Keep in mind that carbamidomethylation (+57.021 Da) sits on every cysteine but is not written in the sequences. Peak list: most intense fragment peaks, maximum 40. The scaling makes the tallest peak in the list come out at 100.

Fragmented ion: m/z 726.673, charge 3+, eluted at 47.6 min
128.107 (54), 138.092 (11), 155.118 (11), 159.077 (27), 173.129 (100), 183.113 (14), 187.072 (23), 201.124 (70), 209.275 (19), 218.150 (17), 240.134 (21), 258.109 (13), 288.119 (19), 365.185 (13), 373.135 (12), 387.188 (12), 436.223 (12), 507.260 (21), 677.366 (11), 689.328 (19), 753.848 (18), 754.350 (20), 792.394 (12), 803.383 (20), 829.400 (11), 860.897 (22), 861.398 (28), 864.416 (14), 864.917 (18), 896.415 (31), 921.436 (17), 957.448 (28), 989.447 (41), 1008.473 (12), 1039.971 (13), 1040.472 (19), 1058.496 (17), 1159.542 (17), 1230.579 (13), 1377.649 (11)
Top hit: VTGEADVEFATHEDAVAAM[+15.9949]AK
ID confidence: 75%
Other candidates: VTGEADVEFATHEDAVAAMSK (prob. 25%)
The evidence is split between these peptides.
Annotated peaks, assuming the first: [(159.077, "int TG"), (173.129, "a2"), (183.113, "b2-H2O"), (187.072, "int GE"), (201.124, "b2"), (218.150, "y2"), (240.134, "b3-H2O"), (258.109, "int GEA"), (288.119, "int TGE"), (365.185, "y3"), (373.135, "int GEAD"), (387.188, "b4"), (436.223, "y4"), (507.260, "y5"), (677.366, "y7"), (689.328, "y13^2"), (753.848, "y14^2"), (754.350, "y14^2 M+1"), (792.394, "y8"), (803.383, "y15^2"), (860.897, "y16^2"), (861.398, "y16^2 M+1"), (864.416, "y17-CH4SO^2"), (864.917, "y17-CH4SO^2 M+1"), (896.415, "y17^2"), (921.436, "y9"), (957.448, "y19-CH4SO^2"), (989.447, "y19^2"), (1039.971, "y20^2"), (1040.472, "y20^2 M+1"), (1058.496, "y10"), (1159.542, "y11"), (1230.579, "y12"), (1377.649, "y13")]

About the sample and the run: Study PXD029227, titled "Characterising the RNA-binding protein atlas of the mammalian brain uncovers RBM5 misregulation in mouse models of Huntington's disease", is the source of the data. Organism: Mus musculus. Experimental condition: material: brain hemisphere dissociated cells; genotype: wild type (R6/2 littermate); treatment: UV cross-linked (254 nm); extract: oligo(dT) pull-down of RNA-bound peptides; method: Q Exactive HF, C18 nanoLC, DDA. Enzyme: trypsin. Peptide fragmentation: HCD.